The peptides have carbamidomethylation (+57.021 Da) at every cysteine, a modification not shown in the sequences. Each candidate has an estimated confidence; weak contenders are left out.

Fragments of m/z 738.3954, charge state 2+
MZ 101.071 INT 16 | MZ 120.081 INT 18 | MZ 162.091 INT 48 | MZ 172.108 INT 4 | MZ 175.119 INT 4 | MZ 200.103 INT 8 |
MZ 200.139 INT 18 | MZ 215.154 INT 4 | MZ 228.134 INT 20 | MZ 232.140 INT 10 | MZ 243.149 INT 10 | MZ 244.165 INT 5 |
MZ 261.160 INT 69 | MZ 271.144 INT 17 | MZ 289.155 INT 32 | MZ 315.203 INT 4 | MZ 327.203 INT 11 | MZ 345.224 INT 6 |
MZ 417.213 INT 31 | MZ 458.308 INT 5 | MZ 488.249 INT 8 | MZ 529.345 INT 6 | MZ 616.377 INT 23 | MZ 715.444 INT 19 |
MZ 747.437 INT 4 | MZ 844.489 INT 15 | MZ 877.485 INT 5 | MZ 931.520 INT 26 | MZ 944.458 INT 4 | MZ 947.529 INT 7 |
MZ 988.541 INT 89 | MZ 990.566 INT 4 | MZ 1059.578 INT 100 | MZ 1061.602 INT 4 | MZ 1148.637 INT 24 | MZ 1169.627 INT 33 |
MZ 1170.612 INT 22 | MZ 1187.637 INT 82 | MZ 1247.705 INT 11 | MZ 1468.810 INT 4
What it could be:
- [Acetyl]-FVQAGSEVSALLGR 0.70
- something else 0.30
Fragment matches:
175.119  y1
232.140  y2
345.224  y3
458.308  y4
529.345  y5
616.377  y6
715.444  y7
844.489  y8
931.520  y9
988.541  y10
1059.578  y11
1187.637  y12
289.155  b2
417.213  b3
488.249  b4
1169.627  y12-H2O
1170.612  y12-NH3
271.144  b2-H2O
162.091  a1
261.160  a2
172.108  int(QA-CO)
200.103  int(QA)
200.139  int(VQ-CO)
228.134  int(VQ)
101.071  Imm-Q
120.081  Imm-F

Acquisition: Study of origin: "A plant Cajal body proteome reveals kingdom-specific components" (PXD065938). The sample is from Nicotiana benthamiana. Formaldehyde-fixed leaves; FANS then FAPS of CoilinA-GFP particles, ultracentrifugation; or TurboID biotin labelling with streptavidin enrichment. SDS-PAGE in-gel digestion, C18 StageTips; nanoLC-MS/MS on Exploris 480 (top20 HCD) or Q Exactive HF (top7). Recorded for this sample: material: leaf nuclear fractions and isolated Cajal bodies; extract: fluorescence-activated sorted nuclei and particles, crosslink reversed; method: label-free, Orbitrap Exploris 480, top20 HCD; pooled peak list. The proteins underwent trypsin digestion. Fragments with a clear isotope pattern were recalculated as singly charged ions.